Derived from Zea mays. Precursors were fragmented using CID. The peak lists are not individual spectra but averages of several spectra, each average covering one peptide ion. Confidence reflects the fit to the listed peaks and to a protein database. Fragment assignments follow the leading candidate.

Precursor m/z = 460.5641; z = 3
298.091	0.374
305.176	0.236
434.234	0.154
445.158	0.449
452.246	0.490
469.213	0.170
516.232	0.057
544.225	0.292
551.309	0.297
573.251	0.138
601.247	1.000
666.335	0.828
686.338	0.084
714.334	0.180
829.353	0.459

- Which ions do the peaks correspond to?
  298.091: b(2), 305.176: y(3), 434.234: y(4)-H2O, 445.158: b(3), 452.246: y(4), 516.232: a(4), 544.225: b(4), 551.309: y(5), 573.251: a(5), 601.247: b(5), 666.335: y(6), 686.338: a(6), 714.334: b(6), 829.353: b(7)

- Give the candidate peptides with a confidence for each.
  C(cam)HFVGIDVFTGK
Certainty: very strong, 99%

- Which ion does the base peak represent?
  For m/z 601.247, the assignment is b(5): the first 5 residues (CHFVG), charge 1+.

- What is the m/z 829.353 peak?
  That peak, m/z 829.353, is b(7): the first 7 residues (CHFVGID), charge 1+.

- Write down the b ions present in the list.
  b2, b3, b4, b5, b6 and b7.

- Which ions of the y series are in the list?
  y3, y4, y5 and y6.